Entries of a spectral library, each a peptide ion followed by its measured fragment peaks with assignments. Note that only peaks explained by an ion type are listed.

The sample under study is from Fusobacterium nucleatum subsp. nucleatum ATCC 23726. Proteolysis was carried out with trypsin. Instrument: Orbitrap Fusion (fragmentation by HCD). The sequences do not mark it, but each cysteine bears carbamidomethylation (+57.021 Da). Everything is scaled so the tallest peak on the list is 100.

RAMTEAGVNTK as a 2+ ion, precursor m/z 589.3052
- 129.102=65% <y1-H2O>
- 130.086=29% <y1-NH3>
- 147.113=58% <y1>
- 188.103=7% <internal NT-CO>
- 216.098=10% <internal NT>
- 230.150=20% <y2-H2O>
- 248.161=60% <y2>
- 330.661=9% <b6(2+)>
- 344.193=10% <y3-H2O>
- 345.177=23% <y3-NH3>
- 362.204=33% <y3>
- 444.246=15% <y4-NH3>
- 518.294=7% <y5>
- 580.299=21% <precursor-H2O(2+)>
- 580.794=35% <precursor-NH3(2+)>
- 660.315=25% <b6>
- 689.343=10% <a7>
- 699.327=8% <b7-H2O>
- 700.312=9% <b7-NH3>
- 717.337=100% <b7>
- 788.411=95% <a8>
- 799.379=8% <b8-NH3>
- 816.405=83% <b8>
- 902.452=24% <a9>
- 913.421=9% <b9-NH3>
- 930.448=76% <b9>
- 1003.501=26% <a10>
- 1031.496=12% <b10>
Chance of being right: 99%

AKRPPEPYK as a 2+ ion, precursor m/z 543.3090
- 112.087=3% <R-NH3 immonium>
- 129.102=50% <y1-H2O>
- 130.086=22% <y1-NH3>
- 136.076=21% <Y immonium>
- 147.113=49% <y1>
- 195.112=5% <internal PP>
- 200.139=5% <b2>
- 227.102=4% <internal PE>
- 233.129=26% <internal PY-CO>
- 261.123=7% <internal PY>
- 310.176=21% <y2>
- 340.198=12% <b6(2+)>
- 356.241=20% <b3>
- 388.725=33% <b7(2+)>
- 407.229=40% <y3>
- 470.257=14% <b8(2+)>
- 480.253=5% <internal RPPE>
- 534.799=4% <precursor-NH3(2+)>
- 651.394=32% <a6>
- 662.367=5% <b6-NH3>
- 679.389=100% <b6>
- 730.380=11% <y6>
- 776.445=7% <b7>
- 869.453=5% <y7-NH3>
- 886.480=12% <y7>
- 911.510=43% <a8>
- 939.507=20% <b8>
Chance of being right: 99%

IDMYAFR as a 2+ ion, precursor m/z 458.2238
- 104.053=27% <M immonium>
- 112.087=4% <R-NH3 immonium>
- 120.081=17% <F immonium>
- 136.076=34% <Y immonium>
- 157.109=2% <y1-H2O>
- 158.093=21% <y1-NH3>
- 175.119=60% <y1>
- 191.118=14% <internal AF-CO>
- 201.124=40% <a2>
- 207.113=6% <internal YA-CO>
- 219.080=13% <internal DM-CO>
- 219.113=13% <internal AF>
- 229.119=36% <b2>
- 235.108=10% <internal YA>
- 247.075=20% <internal DM>
- 267.117=23% <internal MY-CO>
- 295.112=17% <internal MY>
- 305.161=41% <y2-NH3>
- 322.188=13% <y2>
- 366.149=14% <internal MYA>
- 376.199=20% <y3-NH3>
- 382.176=2% <internal YAF>
- 393.225=41% <y3>
- 410.139=21% <internal DMY>
- 481.177=8% <internal DMYA>
- 539.262=10% <y4-NH3>
- 556.289=59% <y4>
- 670.303=4% <y5-NH3>
- 687.330=100% <y5>
- 784.345=5% <y6-H2O>
- 785.334=5% <y6-NH3>
- 802.357=85% <y6>
Chance of being right: 99%

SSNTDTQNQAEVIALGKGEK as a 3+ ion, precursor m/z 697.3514
- 157.061=6% <b2-H2O>
- 157.134=7% <internal IA-CO>
- 175.072=19% <b2>
- 185.129=7% <internal IA>
- 186.124=21% <internal GK>
- 188.104=8% <internal NT-CO>
- 198.088=10% <internal NT-H2O>
- 199.072=9% <internal TD-H2O>
- 201.087=10% <internal AE>
- 202.083=10% <internal SN>
- 216.098=18% <internal NT>
- 217.082=10% <internal TD>
- 230.114=13% <internal TQ>
- 243.110=21% <internal QN>
- 284.198=6% <internal VIA>
- 289.115=6% <b3>
- 300.156=7% <internal AEV>
- 327.131=10% <internal DTQ-H2O>
- 329.147=6% <internal QAE>
- 333.178=29% <y3>
- 344.157=6% <internal TQN>
- 345.142=8% <internal DTQ>
- 372.152=8% <b4-H2O>
- 372.189=7% <internal GKGE>
- 390.163=8% <b4>
- 413.241=7% <internal AEVI>
- 443.190=7% <internal NQAE>
- 461.273=18% <y4>
- 487.180=6% <b5-H2O>
- 500.285=6% <y5-H2O>
- 518.295=79% <y5>
- 631.380=55% <y6>
- 678.881=6% <y13(2+)>
- 684.407=7% <y7-H2O>
- 702.417=100% <y7>
- 734.400=8% <y14-NH3(2+)>
- 793.429=9% <y15(2+)>
- 815.501=78% <y8>
- 914.570=42% <y9>
- 1025.602=9% <y10-H2O>
- 1043.612=47% <y10>
- 1114.649=45% <y11>
- 1225.684=7% <y12-NH3>
- 1242.708=11% <y12>
- 1356.752=13% <y13>
Chance of being right: 99%